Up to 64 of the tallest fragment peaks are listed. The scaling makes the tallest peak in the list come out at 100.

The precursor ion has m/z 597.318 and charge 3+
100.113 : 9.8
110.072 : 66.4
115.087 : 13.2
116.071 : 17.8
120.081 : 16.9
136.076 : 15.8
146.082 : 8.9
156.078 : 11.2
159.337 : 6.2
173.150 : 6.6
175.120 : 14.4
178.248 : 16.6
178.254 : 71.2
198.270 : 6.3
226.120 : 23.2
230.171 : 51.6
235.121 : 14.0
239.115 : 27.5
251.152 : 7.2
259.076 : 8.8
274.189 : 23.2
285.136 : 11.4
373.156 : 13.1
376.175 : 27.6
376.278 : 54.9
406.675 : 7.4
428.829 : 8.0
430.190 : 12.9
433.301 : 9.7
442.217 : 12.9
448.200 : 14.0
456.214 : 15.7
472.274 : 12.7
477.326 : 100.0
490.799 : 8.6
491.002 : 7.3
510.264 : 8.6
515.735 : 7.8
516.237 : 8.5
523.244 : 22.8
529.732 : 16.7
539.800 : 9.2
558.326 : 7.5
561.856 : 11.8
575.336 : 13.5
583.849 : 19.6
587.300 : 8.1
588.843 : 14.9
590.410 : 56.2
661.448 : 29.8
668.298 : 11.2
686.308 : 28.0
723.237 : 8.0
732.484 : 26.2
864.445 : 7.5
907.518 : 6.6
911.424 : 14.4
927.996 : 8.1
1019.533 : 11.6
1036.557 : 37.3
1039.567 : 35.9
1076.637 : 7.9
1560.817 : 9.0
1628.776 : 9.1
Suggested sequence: THHFYPQM[Oxidation]AALTK[TMT6plex]
Probability: 99%
Monoisotopic mass: 1788.9184 Da | Bond coverage: 10 of 12 | Taxon: Desulfitobacterium hafniense | Measured neutral mass: 1788.932 Da
Peak labels:
* 376.28 = y1
* 477.33 = y2
* 590.41 = y3
* 661.45 = y4
* 732.48 = y5
* 239.12 = b2
* 376.18 = b3
* 523.24 = b4
* 686.31 = b5
* 911.42 = b7
* 456.21 = b7²⁺
* 529.73 = b8²⁺
* 668.30 = b5-H2O
* 226.12 = int(PQ)
* 285.14 = int(HF)
* 373.16 = int(PQM[Oxidation])
* 448.20 = int(HFY)
* 110.07 = immonium H
* 120.08 = immonium F
* 136.08 = immonium Y
* 230.17 = intact tag

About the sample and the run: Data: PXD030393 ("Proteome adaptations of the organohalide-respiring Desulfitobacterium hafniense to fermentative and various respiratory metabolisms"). The origin of the sample is Desulfitobacterium hafniense DCB-2. Sample details: strain: DCB-2; material: cells; extract: OFF-Gel peptide fraction; fraction: 10. enzyme=trypsin. Peptides were fragmented with HCD and the spectra were recorded on Orbitrap Fusion Lumos.